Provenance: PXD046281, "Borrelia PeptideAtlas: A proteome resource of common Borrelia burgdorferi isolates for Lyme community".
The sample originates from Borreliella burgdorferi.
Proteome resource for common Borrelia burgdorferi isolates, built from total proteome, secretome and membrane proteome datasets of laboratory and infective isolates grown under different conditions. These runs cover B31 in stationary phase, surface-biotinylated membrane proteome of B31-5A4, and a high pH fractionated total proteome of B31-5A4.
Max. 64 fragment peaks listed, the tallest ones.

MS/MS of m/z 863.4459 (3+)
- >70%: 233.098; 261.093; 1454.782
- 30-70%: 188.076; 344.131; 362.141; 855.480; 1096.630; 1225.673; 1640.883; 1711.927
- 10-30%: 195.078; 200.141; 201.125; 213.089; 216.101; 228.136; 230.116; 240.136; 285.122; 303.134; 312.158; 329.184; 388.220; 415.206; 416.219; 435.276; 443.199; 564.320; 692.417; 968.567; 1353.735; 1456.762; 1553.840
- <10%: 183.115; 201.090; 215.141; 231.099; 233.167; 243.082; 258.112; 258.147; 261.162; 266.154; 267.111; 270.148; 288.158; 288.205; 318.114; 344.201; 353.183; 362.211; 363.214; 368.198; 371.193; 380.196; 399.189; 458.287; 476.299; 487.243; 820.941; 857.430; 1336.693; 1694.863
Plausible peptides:
1. METVSTNIASVTQEQIYKEFIR selected as M+1 (prob. 0.70)
2. METVSTN[+0.9840]IASVTQEQIYKEFIR (prob. 0.20)
Annotated peaks (first sequence):
mz,ion
261.093,b2+
1454.782,y11+
233.098,a2+
344.131,b3-H2O+
362.141,b3+
1640.883,y13+
855.480,y6+
1711.927,y14+
1225.673,y9+
1096.630,y8+
1353.735,y10+
564.320,y4+
692.417,y5+
303.134,int(STN)
435.276,y3+
200.141,int(NI-CO)
968.567,y7+
213.089,int(ET-H2O)
228.136,int(NI)
201.125,int(TV)
216.101,int(TN)
416.219,int(STNI)
1553.840,y12+
285.122,int(STN-H2O)
329.184,int(TNI)
443.199,b4-H2O+
240.136,int(KE-H2O)
230.116,int(TQ)
1336.693,y10-NH3+
288.158,int(TVS)
270.148,int(TVS-H2O)
231.099,int(ET)
371.193,int(EQI)
258.147,int(KE)
820.941,y13++
288.205,y2+
261.162,int(FI)
258.112,int(QE)
353.183,int(EQI-H2O)
233.167,int(FI-CO)
183.115,int(TV-H2O)
243.082,b2-H2O+